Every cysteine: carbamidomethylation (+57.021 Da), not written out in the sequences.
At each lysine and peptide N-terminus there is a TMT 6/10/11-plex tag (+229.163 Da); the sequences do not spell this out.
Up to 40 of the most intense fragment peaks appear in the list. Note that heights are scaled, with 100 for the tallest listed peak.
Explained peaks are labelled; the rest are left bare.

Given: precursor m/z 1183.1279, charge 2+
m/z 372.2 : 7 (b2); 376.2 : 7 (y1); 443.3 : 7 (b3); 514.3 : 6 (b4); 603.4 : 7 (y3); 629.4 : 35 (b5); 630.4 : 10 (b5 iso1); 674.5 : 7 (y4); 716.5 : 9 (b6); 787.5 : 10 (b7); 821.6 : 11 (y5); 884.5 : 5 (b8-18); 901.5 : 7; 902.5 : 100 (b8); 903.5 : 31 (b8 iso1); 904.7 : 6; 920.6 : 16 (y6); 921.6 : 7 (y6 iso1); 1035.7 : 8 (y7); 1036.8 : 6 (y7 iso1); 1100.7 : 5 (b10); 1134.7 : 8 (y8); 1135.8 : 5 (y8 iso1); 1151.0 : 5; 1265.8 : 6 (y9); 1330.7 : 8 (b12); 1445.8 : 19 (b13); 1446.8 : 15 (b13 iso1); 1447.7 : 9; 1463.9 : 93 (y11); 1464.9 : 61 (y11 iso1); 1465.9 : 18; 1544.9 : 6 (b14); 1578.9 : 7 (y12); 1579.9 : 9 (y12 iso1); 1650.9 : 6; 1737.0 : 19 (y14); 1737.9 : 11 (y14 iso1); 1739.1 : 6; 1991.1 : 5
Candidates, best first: {"AAAADSADPTMVDVFANIK": "very high, 99%"}
Elemental formula: C98[13C]8H171N23[15N]2O33S
Calculated mass: 2364.2401 Da
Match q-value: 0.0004
From protein: Spondin domain-containing protein (PECAL_3P27620, A0A8J2SRF1)
Residues: 559-577
Taxon: Pelagomonas calceolata
Stretches of unproven order: A1-A2, P9-T10, N17-I18

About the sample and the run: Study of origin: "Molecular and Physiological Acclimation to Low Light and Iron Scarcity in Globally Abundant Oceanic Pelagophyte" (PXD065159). The sample was taken from Pelagomonas calceolata. Experimental condition: strain: CCMP1756; material: cells; medium: Aquil synthetic seawater; mixed conditions: iron replete, deplete and resupply at high and low light, day and night, plus pooled reference; fraction: 9. Digestion: trypsin. Note that the data were acquired on LTQ Orbitrap Velos with CID fragmentation. Fragment tolerance: 0.5 m/z.